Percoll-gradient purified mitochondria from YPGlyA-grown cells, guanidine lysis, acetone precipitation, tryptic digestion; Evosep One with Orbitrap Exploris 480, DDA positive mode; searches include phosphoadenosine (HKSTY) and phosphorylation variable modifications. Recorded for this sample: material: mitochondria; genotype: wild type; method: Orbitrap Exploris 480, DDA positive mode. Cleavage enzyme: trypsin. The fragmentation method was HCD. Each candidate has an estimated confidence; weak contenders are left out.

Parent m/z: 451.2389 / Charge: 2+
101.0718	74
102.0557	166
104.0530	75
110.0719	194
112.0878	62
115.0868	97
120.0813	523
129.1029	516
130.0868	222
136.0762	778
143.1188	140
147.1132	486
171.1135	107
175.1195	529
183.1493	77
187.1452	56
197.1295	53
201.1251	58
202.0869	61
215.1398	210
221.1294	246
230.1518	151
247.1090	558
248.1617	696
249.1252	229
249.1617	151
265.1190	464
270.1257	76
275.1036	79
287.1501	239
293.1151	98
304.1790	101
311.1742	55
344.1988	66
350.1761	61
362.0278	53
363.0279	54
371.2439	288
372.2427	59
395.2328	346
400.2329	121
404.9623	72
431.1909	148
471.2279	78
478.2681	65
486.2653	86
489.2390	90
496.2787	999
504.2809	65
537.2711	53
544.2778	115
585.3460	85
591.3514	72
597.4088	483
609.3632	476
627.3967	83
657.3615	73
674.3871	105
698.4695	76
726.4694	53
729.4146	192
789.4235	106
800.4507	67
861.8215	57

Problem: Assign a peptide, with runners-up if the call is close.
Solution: EYITFTK
Confidence in the match: near certain

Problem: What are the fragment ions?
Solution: y1+ = 147.1132, y2+ = 248.1617, y3+ = 395.2328, y4+ = 496.2787, y5+ = 609.3632, b2+ = 293.1151, y1-H2O+ = 129.1029, y1-NH3+ = 130.0868, y2-H2O+ = 230.1518, y4-H2O+ = 478.2681, y5-H2O+ = 591.3514, b2-H2O+ = 275.1036, b4-H2O+ = 489.2390, a1+ = 102.0557, a2+ = 265.1190, internal IT-CO = 187.1452, internal IT-H2O = 197.1295, internal IT = 215.1398, internal TF-CO = 221.1294, internal TF = 249.1252, imm(F) = 120.0813, imm(Y) = 136.0762

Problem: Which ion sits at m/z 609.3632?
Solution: At m/z 609.3632 the ion is y5+, which denotes the last 5 residues (ITFTK), charge 1+.

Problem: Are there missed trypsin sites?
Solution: None were missed.

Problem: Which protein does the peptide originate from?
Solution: Saccharolysin (PRD1, P25375), residues 204 to 210.

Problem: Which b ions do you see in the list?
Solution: b2.